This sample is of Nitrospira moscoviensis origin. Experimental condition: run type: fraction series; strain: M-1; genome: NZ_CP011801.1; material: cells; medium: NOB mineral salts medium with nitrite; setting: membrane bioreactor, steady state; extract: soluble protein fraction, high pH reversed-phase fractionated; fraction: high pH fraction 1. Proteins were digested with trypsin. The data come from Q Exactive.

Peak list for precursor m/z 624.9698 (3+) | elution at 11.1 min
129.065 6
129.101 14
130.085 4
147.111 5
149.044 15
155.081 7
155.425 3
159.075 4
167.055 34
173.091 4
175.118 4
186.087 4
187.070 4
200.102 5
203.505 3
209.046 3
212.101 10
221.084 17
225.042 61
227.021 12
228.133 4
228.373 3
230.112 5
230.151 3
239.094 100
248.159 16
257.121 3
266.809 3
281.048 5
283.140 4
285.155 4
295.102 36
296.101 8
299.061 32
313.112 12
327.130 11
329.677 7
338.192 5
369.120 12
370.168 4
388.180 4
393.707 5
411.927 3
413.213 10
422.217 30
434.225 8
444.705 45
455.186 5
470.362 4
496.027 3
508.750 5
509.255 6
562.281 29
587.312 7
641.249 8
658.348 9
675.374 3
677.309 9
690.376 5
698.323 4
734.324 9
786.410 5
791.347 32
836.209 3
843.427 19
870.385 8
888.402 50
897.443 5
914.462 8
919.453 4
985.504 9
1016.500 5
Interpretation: KAASATGAQGAAPGGN(deam)GAGETK
Probability correct: 0.99
Elemental formula: C75H125N25O31
Calculated mass: 1871.8973 Da
Explained intensity: 46%
Bonds covered: 13 of 21
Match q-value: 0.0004
Protein: Chaperone protein DnaK (dnaK, A0A0K2GDF1)
Protein positions: 600-621
Taxon: Nitrospira moscoviensis
Precursor neutral mass: 1871.888 Da
Peak labels: {"129.101": "y1-18", "130.085": "y1-17", "147.111": "y1", "186.087": "int(GAG)", "200.102": "int(GAA)", "212.101": "int(PGG)", "230.112": "int(AAS)", "230.151": "y2-18", "248.159": "y2", "257.121": "int(GAQ)", "283.140": "int(APGG)", "285.155": "b7-18^2+", "327.130": "int(PGGN(deam))", "329.677": "b8^2+", "393.707": "b9^2+", "413.213": "b10-18^2+", "422.217": "b10^2+", "434.225": "y4", "444.705": "y10^2+", "455.186": "int(PGGN(deam)GA)", "562.281": "y6", "587.312": "b7", "658.348": "b8", "677.309": "y7", "734.324": "y8", "786.410": "b9", "791.347": "y9", "843.427": "b10", "870.385": "y10-18", "888.402": "y10", "897.443": "b11-17", "914.462": "b11", "985.504": "b12"}